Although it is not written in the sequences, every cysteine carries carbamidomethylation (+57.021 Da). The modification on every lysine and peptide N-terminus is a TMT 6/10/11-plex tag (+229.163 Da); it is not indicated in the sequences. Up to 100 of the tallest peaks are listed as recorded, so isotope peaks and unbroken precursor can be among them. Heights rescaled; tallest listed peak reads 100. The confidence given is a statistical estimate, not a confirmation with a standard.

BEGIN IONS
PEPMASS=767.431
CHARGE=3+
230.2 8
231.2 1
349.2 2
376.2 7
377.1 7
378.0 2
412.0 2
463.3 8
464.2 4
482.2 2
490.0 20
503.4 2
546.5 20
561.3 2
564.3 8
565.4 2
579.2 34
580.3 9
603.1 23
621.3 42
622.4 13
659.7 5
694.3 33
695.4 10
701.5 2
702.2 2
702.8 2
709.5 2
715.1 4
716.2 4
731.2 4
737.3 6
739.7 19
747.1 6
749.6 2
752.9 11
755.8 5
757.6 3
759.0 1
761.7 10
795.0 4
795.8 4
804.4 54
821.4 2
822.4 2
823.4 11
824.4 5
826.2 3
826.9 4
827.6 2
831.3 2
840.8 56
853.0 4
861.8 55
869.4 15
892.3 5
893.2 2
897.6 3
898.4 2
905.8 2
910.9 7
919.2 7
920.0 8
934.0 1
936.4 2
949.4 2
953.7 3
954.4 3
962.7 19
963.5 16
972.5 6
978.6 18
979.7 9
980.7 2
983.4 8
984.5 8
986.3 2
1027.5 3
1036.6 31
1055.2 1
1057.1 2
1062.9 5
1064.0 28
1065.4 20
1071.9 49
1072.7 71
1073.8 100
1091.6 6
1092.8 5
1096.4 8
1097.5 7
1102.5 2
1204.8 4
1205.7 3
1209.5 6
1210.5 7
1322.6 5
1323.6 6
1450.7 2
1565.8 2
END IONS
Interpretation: FSDDECILIKGTSK
Match confidence: 0.99
Runners-up: none in contention
Modifications: only the fixed ones; Formula: C93[13C]12H173N20[15N]3O31S; Monoisotopic mass: 2299.2702 Da; Share of listed intensity explained: 54%; Bond coverage: 13 of 13; From protein: T-complex protein 1 subunit alpha (TCP1, P12612); Residues: 366-379; Neutral mass: 2299.271 Da; Order not fixed by the main ion series: none
Labelled peaks:
| m/z | ion |
|---|---|
| 349.2 | a1 |
| 376.2 | y1 |
| 377.1 | b1 |
| 378.0 | b1 13C |
| 463.3 | y2 |
| 490.0 | y5^2+ |
| 546.5 | y6^2+ |
| 564.3 | y3 |
| 565.4 | y3 13C |
| 579.2 | b3 |
| 580.3 | b3 13C |
| 603.1 | y7^2+ |
| 621.3 | y4 |
| 622.4 | y4 13C |
| 659.7 | y8^2+ |
| 694.3 | b4 |
| 695.4 | b4 13C |
| 739.7 | y9^2+ |
| 761.7 | precursor-H2O^3+ |
| 795.0 | y10-H2O^2+ |
| 804.4 | y10^2+ |
| 823.4 | b5 |
| 824.4 | b5 13C |
| 840.8 | b10^2+ |
| 861.8 | y11^2+ |
| 869.4 | b11^2+ |
| 919.2 | y12^2+ |
| 962.7 | y13^2+ |
| 978.6 | y5 |
| 979.7 | y5 13C |
| 983.4 | b6 |
| 1091.6 | y6 |
| 1092.8 | y6 13C |
| 1096.4 | b7 |
| 1097.5 | b7 13C |
| 1204.8 | y7 |
| 1205.7 | y7 13C |
| 1209.5 | b8 |
| 1322.6 | b9 |

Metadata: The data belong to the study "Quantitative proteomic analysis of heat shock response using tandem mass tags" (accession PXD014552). Species sampled: Saccharomyces cerevisiae. Yeast proteome changes during the heat shock response were quantified with TMT 2-plex labelling to assess the precision of peptide-level quantitation using multinotch MS3. Each labelled mix combines two conditions, was fractionated by basic-pH reversed-phase chromatography, and was analysed as a series of fractions; three such experiments were run. MS2 resolution: low (0.5 m/z tolerance).